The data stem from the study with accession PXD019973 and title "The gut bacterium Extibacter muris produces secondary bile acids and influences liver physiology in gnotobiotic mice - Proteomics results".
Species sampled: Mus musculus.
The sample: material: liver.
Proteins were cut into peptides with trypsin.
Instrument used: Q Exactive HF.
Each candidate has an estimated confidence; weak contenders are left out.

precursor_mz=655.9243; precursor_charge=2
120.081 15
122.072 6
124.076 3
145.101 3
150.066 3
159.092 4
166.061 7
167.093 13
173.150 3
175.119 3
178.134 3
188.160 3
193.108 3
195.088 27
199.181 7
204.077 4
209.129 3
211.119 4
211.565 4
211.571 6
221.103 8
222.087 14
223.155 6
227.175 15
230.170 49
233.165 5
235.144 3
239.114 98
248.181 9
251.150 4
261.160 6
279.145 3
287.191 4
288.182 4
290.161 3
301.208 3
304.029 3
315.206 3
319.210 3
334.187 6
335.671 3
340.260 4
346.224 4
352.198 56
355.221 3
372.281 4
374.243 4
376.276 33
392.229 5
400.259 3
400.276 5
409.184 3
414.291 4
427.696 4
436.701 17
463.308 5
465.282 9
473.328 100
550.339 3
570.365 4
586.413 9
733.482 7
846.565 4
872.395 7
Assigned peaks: {"376.28": "y1+", "473.33": "y2+", "586.41": "y3+", "733.48": "y4+", "846.57": "y5+", "239.11": "b2+", "352.20": "b3+", "465.28": "b4+", "221.10": "b2-H2O+", "334.19": "b3-H2O+", "211.12": "a2+", "199.18": "int IL-CO", "223.16": "int HI-CO", "227.18": "int IL", "233.17": "int LF-CO", "251.15": "int HI", "261.16": "int LF", "340.26": "int ILL", "374.24": "int LLF", "120.08": "immonium F", "230.17": "intact tag"}
Candidate peptides: {"THILLFLPK[TMT6plex]": 0.99}
Explained intensity: 67%
From protein: Protein disulfide-isomerase (P4hb, P09103)
Residues: 257-265
Protein's organism: Mus musculus